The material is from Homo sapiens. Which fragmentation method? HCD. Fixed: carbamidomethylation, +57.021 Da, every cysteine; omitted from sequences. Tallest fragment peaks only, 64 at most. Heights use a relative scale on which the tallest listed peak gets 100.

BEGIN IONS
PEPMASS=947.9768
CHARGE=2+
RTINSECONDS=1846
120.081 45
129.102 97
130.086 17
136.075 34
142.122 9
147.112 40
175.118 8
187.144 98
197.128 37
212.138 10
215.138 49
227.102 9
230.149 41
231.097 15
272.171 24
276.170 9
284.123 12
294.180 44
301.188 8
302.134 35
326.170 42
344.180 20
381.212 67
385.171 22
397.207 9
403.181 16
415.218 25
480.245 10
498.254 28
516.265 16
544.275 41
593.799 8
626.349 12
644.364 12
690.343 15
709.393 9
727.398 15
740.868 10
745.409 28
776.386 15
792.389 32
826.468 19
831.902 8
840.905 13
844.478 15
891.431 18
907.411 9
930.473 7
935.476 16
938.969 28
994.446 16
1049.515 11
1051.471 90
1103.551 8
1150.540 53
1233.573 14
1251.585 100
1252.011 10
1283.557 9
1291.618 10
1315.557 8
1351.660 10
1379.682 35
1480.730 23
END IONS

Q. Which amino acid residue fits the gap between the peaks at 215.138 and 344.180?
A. The peaks are 129.042 apart, matching glutamate (E) with residue mass 129.043.

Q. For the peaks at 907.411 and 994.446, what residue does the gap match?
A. A residue mass of 87.032, that of serine (S), matches the observed gap of 87.035.

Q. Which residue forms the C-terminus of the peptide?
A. Residue: lysine (K).

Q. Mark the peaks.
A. 147.112 -> y1 +K, 294.180 -> y2 +F, 381.212 -> y3 +S, 544.275 -> y4 +Y, 792.389 -> y6 +TF, 907.411 -> y7 +D, 994.446 -> y8 +S, 1051.471 -> y9 +G, 1150.540 -> y10 +V, 1251.585 -> y11 +T, 1379.682 -> y12 +K, 690.343 -> y12(2+), 1480.730 -> y13 +T, 740.868 -> y13(2+), 776.386 -> y14(2+) +A, 840.905 -> y15(2+) +E, 891.431 -> y16(2+) +T, 215.138 -> b2 +IT, 344.180 -> b3 +E, 415.218 -> b4 +A, 516.265 -> b5 +T, 644.364 -> b6 +K, 745.409 -> b7 +T, 844.478 -> b8 +V, 1103.551 -> b11 +GSD, 1351.660 -> b13 +TF, 129.102 -> y1-H2O, 130.086 -> y1-NH3, 276.170 -> y2-H2O, 1233.573 -> y11-H2O, 831.902 -> y15-H2O(2+), 197.128 -> b2-H2O, 326.170 -> b3-H2O, 397.207 -> b4-H2O, 498.254 -> b5-H2O, 626.349 -> b6-H2O, 727.398 -> b7-H2O, 826.468 -> b8-H2O, 593.799 -> b12-H2O(2+), 187.144 -> a2, 938.969 -> prec-H2O(2+), 212.138 -> int TK-H2O, 230.149 -> int TK, 231.097 -> int TE, 284.123 -> int TEA-H2O, 301.188 -> int ATK, 302.134 -> int TEA, 403.181 -> int TEAT, 120.081 -> immonium F, 136.075 -> immonium Y

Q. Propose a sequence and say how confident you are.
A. ITEATKTVGSDTFYSFK 99%

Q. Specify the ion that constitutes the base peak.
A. m/z 1251.585 is y11: the last 11 residues (TVGSDTFYSFK), charge 1+.

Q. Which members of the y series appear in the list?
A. y1, y2, y3, y4, y6, y7, y8, y9, y10, y11, y12, y13, y14, y15 and y16.

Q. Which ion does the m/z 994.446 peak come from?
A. The annotation at m/z 994.446 is y8, which stands for the last 8 residues (SDTFYSFK), charge 1+.

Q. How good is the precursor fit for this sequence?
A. Using the theoretical m/z of 947.9753, one obtains an error of +1.6 ppm.